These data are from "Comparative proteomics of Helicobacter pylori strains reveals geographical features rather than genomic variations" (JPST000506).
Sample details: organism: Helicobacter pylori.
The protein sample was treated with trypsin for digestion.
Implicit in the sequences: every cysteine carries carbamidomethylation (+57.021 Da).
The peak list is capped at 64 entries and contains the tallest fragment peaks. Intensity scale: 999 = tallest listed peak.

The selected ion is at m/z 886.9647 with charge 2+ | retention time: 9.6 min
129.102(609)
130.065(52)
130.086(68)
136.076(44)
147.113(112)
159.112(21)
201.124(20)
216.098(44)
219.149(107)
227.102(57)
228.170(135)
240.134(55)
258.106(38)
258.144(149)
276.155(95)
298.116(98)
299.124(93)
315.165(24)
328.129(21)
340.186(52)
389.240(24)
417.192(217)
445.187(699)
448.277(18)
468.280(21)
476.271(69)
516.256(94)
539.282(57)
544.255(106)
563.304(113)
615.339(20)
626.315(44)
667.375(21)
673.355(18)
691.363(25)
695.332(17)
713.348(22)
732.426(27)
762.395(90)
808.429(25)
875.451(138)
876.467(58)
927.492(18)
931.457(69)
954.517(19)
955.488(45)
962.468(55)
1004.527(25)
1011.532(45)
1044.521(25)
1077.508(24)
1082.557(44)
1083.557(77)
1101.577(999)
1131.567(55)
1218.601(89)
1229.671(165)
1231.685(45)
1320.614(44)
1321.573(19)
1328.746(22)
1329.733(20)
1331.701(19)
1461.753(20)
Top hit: (pyro)-QWFVKPEIAQSSIEK
Conf.: 0.99
Other candidates: none in contention
PTMs: cyclisation to pyroglutamate on the N-terminus; Chemical formula: C83H125N19O24; Mass error: +0.2 ppm; Backbone bonds with an ion: 12 of 14; Species: Helicobacter pylori; Residues the ladder does not order: Q1-W2, E7-I8
Peak labels:
129.102(609) <y1-H2O>
130.065(52) <n/a>
130.086(68) <y1-NH3>
136.076(44) <n/a>
147.113(112) <y1>
159.112(21) <n/a>
201.124(20) <internal SI>
216.098(44) <internal QS>
219.149(107) <n/a>
227.102(57) <internal PE>
228.170(135) <internal VK>
240.134(55) <n/a>
258.106(38) <n/a>
258.144(149) <y2-H2O>
276.155(95) <y2>
298.116(98) <b2>
299.124(93) <n/a>
315.165(24) <n/a>
328.129(21) <n/a>
340.186(52) <internal PEI>
389.240(24) <y3>
417.192(217) <a3>
445.187(699) <b3>
448.277(18) <n/a>
468.280(21) <internal KPEI>
476.271(69) <y4>
516.256(94) <a4>
539.282(57) <internal PEIAQ>
544.255(106) <b4>
563.304(113) <y5>
615.339(20) <y11(2+)>
626.315(44) <internal PEIAQS>
667.375(21) <n/a>
673.355(18) <y6-H2O>
691.363(25) <y6>
695.332(17) <n/a>
713.348(22) <n/a>
732.426(27) <n/a>
762.395(90) <y7>
808.429(25) <n/a>
875.451(138) <n/a>
876.467(58) <n/a>
927.492(18) <n/a>
931.457(69) <n/a>
954.517(19) <n/a>
955.488(45) <n/a>
962.468(55) <n/a>
1004.527(25) <y9>
1011.532(45) <b8>
1044.521(25) <n/a>
1077.508(24) <n/a>
1082.557(44) <b9>
1083.557(77) <y10-H2O>
1101.577(999) <y10>
1131.567(55) <n/a>
1218.601(89) <n/a>
1229.671(165) <y11>
1231.685(45) <n/a>
1320.614(44) <n/a>
1321.573(19) <n/a>
1328.746(22) <y12>
1329.733(20) <y12 13C>
1331.701(19) <n/a>
1461.753(20) <n/a>